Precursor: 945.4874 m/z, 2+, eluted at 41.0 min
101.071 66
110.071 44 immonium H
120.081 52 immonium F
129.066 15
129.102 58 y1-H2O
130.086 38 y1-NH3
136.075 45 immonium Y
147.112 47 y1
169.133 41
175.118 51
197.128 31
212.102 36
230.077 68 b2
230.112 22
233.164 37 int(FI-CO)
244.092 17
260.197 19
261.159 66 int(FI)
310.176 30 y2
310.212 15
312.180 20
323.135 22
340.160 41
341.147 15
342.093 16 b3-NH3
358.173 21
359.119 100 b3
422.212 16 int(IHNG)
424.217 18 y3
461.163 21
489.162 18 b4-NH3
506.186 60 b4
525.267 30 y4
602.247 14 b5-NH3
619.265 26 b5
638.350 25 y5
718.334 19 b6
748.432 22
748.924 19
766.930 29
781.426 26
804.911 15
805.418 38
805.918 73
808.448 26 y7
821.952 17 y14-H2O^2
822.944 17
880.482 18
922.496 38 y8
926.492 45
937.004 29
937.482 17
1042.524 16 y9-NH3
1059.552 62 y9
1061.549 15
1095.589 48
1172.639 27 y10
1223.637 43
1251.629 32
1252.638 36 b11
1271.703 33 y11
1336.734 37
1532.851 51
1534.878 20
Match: NN(deam)EFIVIHNGIITNYK
How sure: 80%
Not ruled out: N(deam)NEFIVIHNGIITNYK (20%)
Localization is not certain.
Taxon: Homo sapiens
Neutral mass: 1888.960 Da

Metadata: This sample is of Homo sapiens origin. Sample details: run type: fraction series; strain: HCCLM3; material: cells; health: hepatocellular carcinoma; method: Q Exactive, data-dependent LC-MS/MS. The data were collected using HCD fragmentation.